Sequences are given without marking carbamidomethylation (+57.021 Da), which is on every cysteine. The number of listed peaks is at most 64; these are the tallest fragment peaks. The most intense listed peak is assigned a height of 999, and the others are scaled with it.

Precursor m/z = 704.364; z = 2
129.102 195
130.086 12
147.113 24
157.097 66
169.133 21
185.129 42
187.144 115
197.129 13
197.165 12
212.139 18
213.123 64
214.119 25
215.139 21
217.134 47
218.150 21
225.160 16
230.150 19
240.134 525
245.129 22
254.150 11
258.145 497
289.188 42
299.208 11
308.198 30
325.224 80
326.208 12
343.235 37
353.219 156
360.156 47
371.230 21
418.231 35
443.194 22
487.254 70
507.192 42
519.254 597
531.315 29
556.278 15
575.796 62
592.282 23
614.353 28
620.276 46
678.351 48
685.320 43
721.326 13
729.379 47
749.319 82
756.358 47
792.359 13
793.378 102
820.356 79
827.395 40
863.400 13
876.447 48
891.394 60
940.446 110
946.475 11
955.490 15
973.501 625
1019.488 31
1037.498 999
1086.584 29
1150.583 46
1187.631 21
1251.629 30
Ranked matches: {"GVTLPFDM[Oxidation]LEAAK": 0.99}
Mods: oxidation on M8; Elemental formula: C63H102N14O20S; Bond coverage: 11 of 12; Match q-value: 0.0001; Precursor neutral mass: 1406.713 Da; Stretches of unproven order: G1-V2
Ions assigned: a2 = 129.102; y1-17 = 130.086; y1 = 147.113; b2 = 157.097; internal TL-28 = 187.144; internal TL-18 = 197.129; internal TL = 215.139; internal PF-28 = 217.134; y2 = 218.150; a3 = 230.150; b3-18 = 240.134; internal PF = 245.129; b3 = 258.145; y3 = 289.188; a4 = 343.235; b4-18 = 353.219; internal PFD = 360.156; b4 = 371.230; y4 = 418.231; y9-64^2+ = 487.254; internal PFDM[Oxidation] = 507.192; y9^2+ = 519.254; y5 = 531.315; y10^2+ = 575.796; y6-64 = 614.353; internal PFDM[Oxidation]L = 620.276; y6 = 678.351; y7-64 = 729.379; internal PFDM[Oxidation]LE = 749.319; y7 = 793.378; y8-64 = 876.447; y8 = 940.446; y9-64 = 973.501; y9-18 = 1019.488; y9 = 1037.498; y10-64 = 1086.584; y10 = 1150.583; y11-64 = 1187.631; y11 = 1251.629

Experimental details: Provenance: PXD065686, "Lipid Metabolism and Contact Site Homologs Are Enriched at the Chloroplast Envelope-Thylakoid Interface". The sample under study is from Lathyrus oleraceus. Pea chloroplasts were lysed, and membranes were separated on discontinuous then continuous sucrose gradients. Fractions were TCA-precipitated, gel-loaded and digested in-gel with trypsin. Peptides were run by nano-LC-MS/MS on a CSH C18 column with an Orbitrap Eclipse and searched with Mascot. Recorded for this sample: material: chloroplast membrane fraction; extract: sucrose gradient membrane fraction, in-gel tryptic digest. The peptides result from digestion with trypsin. The spectra were recorded on Orbitrap Eclipse.